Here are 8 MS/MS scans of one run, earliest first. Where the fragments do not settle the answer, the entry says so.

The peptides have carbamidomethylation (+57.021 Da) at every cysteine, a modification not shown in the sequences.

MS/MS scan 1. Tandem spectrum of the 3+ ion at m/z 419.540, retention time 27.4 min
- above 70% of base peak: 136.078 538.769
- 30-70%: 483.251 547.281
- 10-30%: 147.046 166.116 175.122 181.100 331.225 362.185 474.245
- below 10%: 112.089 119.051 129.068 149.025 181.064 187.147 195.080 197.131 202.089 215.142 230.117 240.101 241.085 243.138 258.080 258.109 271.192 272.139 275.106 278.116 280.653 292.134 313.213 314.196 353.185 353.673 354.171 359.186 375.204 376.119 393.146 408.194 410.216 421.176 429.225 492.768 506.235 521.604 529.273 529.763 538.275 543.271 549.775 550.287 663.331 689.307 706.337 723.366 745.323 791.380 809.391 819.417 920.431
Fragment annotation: 175.122 is y_1, 331.225 is y_2, 166.116 is y_2++, 280.653 is y_4++, 723.366 is y_5, 362.185 is y_5++, 483.251 is y_7++, 547.281 is y_8++, 292.134 is b_2, 421.176 is b_3, 313.213 is y_2-H2O, 314.196 is y_2-NH3, 429.225 is y_3-NH3, 543.271 is y_4-NH3, 272.139 is y_4-NH3++, 706.337 is y_5-NH3, 353.185 is y_5-H2O++, 353.673 is y_5-NH3++, 819.417 is y_6-NH3, 410.216 is y_6-NH3++, 474.245 is y_7-H2O++, 538.275 is y_8-H2O++, 538.769 is y_8-NH3++, 275.106 is b_2-NH3, 215.142 is EI-CO internal, 243.138 is EI internal, 278.116 is YN internal, 393.146 is YND internal, 506.235 is IYND internal, 112.089 is immonium R-NH3, 136.078 is immonium Y
Leading candidate: YQEIYNDRR - 0.99
Mods: none
Elemental formula: C54H81N17O18
Measured neutral mass: 1255.598 Da

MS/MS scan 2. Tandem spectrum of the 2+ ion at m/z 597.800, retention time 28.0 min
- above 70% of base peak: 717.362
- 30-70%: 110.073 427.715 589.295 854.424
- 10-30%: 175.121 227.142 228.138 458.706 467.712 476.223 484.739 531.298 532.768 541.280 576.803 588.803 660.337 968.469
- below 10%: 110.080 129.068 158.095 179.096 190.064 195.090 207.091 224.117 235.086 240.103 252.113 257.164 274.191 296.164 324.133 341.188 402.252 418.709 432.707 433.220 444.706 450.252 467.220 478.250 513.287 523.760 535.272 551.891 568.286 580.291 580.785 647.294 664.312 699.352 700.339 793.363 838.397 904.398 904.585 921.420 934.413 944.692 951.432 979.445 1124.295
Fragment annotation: 175.121 is y_1, 274.191 is y_2, 402.252 is y_3, 531.298 is y_4, 660.337 is y_5, 717.362 is y_6, 854.424 is y_7, 427.715 is y_7++, 968.469 is y_8, 484.739 is y_8++, 541.280 is y_9++, 227.142 is b_2, 341.188 is b_3, 478.250 is b_4, 535.272 is b_5, 664.312 is b_6, 793.363 is b_7, 921.420 is b_8, 158.095 is y_1-NH3, 257.164 is y_2-NH3, 513.287 is y_4-H2O, 699.352 is y_6-H2O, 700.339 is y_6-NH3, 418.709 is y_7-H2O++, 476.223 is y_8-NH3++, 532.768 is y_9-NH3++, 647.294 is b_6-NH3, 904.398 is b_8-NH3, 450.252 is a_4, 588.803 is parent-H2O++, 589.295 is parent-NH3++, 195.090 is HG internal, 224.117 is NH-CO internal, 228.138 is LN internal, 252.113 is NH internal, 324.133 is HGE internal, 110.073 is immonium H
Leading candidate: (+42.01)-ALNHGEEQVR - 0.99
Mods: acetylation on the N-terminus
Elemental formula: C49H79N17O18
Measured neutral mass: 1193.585 Da

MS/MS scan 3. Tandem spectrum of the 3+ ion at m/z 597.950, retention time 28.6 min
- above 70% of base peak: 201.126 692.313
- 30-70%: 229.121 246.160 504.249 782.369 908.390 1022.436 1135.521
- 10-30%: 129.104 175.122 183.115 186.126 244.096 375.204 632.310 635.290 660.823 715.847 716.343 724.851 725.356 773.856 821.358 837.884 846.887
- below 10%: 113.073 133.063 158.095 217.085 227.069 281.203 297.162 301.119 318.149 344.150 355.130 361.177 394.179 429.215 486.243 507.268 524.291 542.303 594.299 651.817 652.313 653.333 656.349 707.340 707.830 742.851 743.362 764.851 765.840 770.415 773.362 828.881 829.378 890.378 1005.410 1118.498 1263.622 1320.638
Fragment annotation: 175.122 is y_1, 246.160 is y_2, 375.204 is y_3, 504.249 is y_4, 635.290 is y_5, 318.149 is y_5++, 692.313 is y_6, 821.358 is y_7, 908.390 is y_8, 1022.436 is y_9, 1135.521 is y_10, 1263.622 is y_11, 632.310 is y_11++, 773.856 is b_13++, 158.095 is y_1-NH3, 486.243 is y_4-H2O, 890.378 is y_8-H2O, 1005.410 is y_9-NH3, 1118.498 is y_10-NH3, 764.851 is b_13-H2O++, 217.085 is SE internal, 244.096 is DQ internal
Leading candidate: WVDQKLNSEGMEEAR - 0.99
Mods: none
Elemental formula: C75H118N22O27S
Measured neutral mass: 1790.828 Da

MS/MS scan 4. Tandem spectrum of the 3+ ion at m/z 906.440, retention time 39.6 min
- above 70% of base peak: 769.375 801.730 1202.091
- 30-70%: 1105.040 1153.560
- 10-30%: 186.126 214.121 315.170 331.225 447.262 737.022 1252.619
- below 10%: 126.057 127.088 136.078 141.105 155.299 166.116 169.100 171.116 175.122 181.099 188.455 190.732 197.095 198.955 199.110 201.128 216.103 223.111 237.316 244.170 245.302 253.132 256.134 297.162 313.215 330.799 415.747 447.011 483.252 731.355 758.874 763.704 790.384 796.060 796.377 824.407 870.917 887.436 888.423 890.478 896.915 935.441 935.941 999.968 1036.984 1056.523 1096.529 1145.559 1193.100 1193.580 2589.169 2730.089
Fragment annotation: 175.122 is y_1, 331.225 is y_2, 166.116 is y_2++, 483.252 is y_7++, 758.874 is y_11++, 870.917 is y_13++, 935.441 is y_14++, 999.968 is y_15++, 1105.040 is y_17++, 1153.560 is y_18++, 1202.091 is y_19++, 801.730 is y_19+++, 1252.619 is y_20++, 214.121 is b_2, 315.170 is b_3, 731.355 is b_13++, 313.215 is y_2-H2O, 1096.529 is y_17-NH3++, 1193.580 is y_19-NH3++, 197.095 is b_2-NH3, 297.162 is b_3-H2O, 186.126 is a_2, 171.116 is TP-CO internal, 181.099 is TP-H2O internal, 199.110 is TP internal, 201.128 is VT internal, 136.078 is immonium Y, 935.941 is y_14++ M+1
Leading candidate: NVTPPPIEESHPYYQEIYNDRR - 0.99
Mods: none
Elemental formula: C121H177N33O39
Measured neutral mass: 2716.298 Da

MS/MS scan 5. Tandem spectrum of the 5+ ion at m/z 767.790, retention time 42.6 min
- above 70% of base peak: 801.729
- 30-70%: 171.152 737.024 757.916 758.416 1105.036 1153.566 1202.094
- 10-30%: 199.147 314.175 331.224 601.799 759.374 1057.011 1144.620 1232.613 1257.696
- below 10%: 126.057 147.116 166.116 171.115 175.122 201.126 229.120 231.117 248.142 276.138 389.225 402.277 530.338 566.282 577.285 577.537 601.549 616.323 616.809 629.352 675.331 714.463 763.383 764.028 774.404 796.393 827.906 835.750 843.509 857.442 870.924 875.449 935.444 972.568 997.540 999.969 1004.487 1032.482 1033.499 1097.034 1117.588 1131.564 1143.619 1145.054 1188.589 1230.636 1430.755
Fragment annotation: 175.122 is y_1, 331.224 is y_2, 166.116 is y_2++, 870.924 is y_13++, 935.444 is y_14++, 999.969 is y_15++, 1105.036 is y_17++, 737.024 is y_17+++, 1153.566 is y_18++, 1202.094 is y_19++, 801.729 is y_19+++, 1145.054 is y_18-NH3++
Leading candidate: VRLWRRSYN(+0.98)VTPPPIEESHPYYQEIYNDRR - 0.55 or VRLWRRSYNVTPPPIEESHPYYQEIYNDRR picked at isotope +1 - 0.35
Measured neutral mass: 3833.914 Da

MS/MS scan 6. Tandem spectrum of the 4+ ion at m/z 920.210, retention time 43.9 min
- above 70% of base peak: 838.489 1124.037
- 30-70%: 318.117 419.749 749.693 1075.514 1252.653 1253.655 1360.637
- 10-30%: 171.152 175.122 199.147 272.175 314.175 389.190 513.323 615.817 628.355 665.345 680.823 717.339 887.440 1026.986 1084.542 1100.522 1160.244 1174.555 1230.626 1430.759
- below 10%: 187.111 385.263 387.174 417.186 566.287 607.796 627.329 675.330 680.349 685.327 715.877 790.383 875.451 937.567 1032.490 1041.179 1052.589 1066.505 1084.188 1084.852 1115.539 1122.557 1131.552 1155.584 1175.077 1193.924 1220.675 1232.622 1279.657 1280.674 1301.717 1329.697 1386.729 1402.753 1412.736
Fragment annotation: 175.122 is y_1, 680.349 is y_5, 1100.522 is y_8, 1360.637 is y_10, 680.823 is y_10++, 1026.986 is y_16++, 1075.514 is y_17++, 717.339 is y_17+++, 1124.037 is y_18++, 749.693 is y_18+++, 1174.555 is y_19++, 387.174 is y_3-NH3, 1066.505 is y_17-H2O++, 1115.539 is y_18-NH3++, 937.567 is b_7-NH3, 1280.674 is b_21-H2O++
Leading candidate: VRLWRRSYNVTPPPIEESHPYYQEIYNDR - 0.90
Mods: none
Elemental formula: C167H245N47O48
Measured neutral mass: 3676.811 Da

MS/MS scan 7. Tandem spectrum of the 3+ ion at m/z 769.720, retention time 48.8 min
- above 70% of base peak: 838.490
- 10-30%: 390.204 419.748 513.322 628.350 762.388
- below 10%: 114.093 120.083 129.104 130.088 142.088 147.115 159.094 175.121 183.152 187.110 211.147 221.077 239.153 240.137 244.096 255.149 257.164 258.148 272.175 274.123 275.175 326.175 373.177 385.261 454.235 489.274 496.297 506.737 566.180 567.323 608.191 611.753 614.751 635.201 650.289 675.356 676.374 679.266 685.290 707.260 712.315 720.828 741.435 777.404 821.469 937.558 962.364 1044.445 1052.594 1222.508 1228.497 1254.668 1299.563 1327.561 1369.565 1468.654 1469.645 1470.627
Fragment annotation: 175.121 is y_1, 272.175 is y_2, 385.261 is y_3, 513.322 is y_4, 257.164 is y_4++, 628.350 is y_5, 741.435 is y_6, 838.490 is y_7, 419.748 is y_7++, 937.558 is y_8, 1052.594 is y_9, 255.149 is y_2-NH3, 496.297 is y_4-NH3, 821.469 is y_7-NH3, 183.152 is PL-CO internal, 211.147 is PL internal, 244.096 is DQ internal, 326.175 is PLD internal, 454.235 is PLDQ internal, 567.323 is PLDQL internal
Leading candidate: YNDRRYKVCDVPLDQLPR - 0.90
Mods: only the fixed ones
Elemental formula: C100H159N31O30S
Measured neutral mass: 2306.138 Da

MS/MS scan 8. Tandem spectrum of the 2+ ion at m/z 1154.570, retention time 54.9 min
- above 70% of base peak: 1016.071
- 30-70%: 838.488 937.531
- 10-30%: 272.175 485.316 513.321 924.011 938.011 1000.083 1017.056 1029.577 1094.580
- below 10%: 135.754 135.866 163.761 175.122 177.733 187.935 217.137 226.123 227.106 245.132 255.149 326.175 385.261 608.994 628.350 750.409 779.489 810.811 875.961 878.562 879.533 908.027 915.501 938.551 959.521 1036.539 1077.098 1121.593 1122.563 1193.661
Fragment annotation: 175.122 is y_1, 272.175 is y_2, 385.261 is y_3, 513.321 is y_4, 628.350 is y_5, 838.488 is y_7, 255.149 is y_2-NH3, 326.175 is PLD internal
Leading candidate: YN(+0.98)DRRYKVCDVPLDQLPR - 0.50 or YNDRRYKVCDVPLDQLPR picked at isotope +1 - 0.40
Measured neutral mass: 2307.125 Da

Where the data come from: The sample originates from Homo sapiens. Ion dissociation was performed by HCD.